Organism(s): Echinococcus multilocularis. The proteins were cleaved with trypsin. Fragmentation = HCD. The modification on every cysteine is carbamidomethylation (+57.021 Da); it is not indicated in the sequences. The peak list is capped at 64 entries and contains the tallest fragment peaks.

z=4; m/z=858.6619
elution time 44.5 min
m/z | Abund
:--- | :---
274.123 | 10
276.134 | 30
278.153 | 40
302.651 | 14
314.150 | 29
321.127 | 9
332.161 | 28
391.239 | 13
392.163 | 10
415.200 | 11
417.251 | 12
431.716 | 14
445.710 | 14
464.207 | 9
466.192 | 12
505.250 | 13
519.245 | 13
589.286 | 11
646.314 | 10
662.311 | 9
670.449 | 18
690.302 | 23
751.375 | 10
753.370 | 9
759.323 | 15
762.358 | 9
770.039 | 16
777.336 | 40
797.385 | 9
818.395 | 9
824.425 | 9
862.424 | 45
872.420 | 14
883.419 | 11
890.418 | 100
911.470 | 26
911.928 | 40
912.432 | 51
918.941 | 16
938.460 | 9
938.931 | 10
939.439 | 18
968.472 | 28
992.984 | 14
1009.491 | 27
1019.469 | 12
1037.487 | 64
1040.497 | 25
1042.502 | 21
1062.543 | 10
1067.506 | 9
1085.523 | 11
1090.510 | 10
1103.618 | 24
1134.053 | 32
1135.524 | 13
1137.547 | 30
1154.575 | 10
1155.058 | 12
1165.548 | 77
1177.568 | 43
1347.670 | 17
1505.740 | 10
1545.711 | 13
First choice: FRCPESLFQPSFLGMESAGIHESTFNAIMK (confident, 99%)
Monoisotopic mass: 3430.6148 Da
Matched intensity: 72%
Bond coverage: 18 of 29
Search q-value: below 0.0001
Measured neutral mass: 3430.618 Da
Residues whose order the peaks leave open: F1-C3, P4-E5, S11-F12, M15-E16, S17-A18, G19-I20, T24-A27, M29-K30
Explained peaks: 278.153 is y2; 391.239 is y3; 824.425 is y7; 911.470 is y8; 1040.497 is y9; 1177.568 is y10; 589.286 is y10²⁺; 1347.670 is y12; 1505.740 is y14; 753.370 is y14²⁺; 883.419 is y16²⁺; 911.928 is y17²⁺; 968.472 is y18²⁺; 1085.523 is y20²⁺; 1134.053 is y21²⁺; 464.207 is b3; 690.302 is b5; 777.336 is b6; 890.418 is b7; 445.710 is b7²⁺; 1037.487 is b8; 519.245 is b8²⁺; 1165.548 is b9; 759.323 is b6-H2O; 872.420 is b7-H2O; 1019.469 is b8-H2O; 662.311 is a5; 862.424 is a7; 1009.491 is a8; 1137.547 is a9; 276.134 is int(FQ); 314.150 is int(PSF-H2O); 332.161 is int(PSF); 912.432 is y17²⁺ M+1